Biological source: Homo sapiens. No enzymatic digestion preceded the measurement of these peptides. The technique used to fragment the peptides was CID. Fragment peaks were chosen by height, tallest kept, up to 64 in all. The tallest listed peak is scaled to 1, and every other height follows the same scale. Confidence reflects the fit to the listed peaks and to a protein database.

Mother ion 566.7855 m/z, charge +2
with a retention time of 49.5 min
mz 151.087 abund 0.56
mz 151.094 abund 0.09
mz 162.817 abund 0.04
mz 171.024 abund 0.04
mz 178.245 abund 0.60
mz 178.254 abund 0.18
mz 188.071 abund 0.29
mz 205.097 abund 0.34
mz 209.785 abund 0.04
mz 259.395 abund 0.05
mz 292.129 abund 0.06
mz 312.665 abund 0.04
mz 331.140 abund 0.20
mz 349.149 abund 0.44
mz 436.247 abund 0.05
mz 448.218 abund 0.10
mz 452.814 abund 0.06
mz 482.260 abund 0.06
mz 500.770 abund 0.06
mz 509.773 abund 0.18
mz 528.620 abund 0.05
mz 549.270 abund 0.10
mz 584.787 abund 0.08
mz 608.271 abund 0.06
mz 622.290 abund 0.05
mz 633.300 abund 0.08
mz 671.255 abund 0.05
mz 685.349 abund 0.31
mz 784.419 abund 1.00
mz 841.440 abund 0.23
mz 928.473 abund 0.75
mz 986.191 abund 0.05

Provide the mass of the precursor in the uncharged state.
1131.556 Da. Working: subtract the proton mass 1.00728 from the m/z, then multiply by 2.

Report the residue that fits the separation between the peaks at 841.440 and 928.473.
The spacing comes out at 87.033. That corresponds to serine (S), residue mass 87.032.

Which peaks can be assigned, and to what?
y1	205.097
y2	292.129
y3	349.149
y4	448.218
y6	633.300
b6	685.349
b7	784.419
b8	841.440
b9	928.473
y3-H2O	331.140
b4-H2O	482.260

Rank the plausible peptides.
KELENAVGSW (0.99)

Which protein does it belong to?
Nesprin-1 (SYNE1, Q8NF91), residues 7715 to 7724.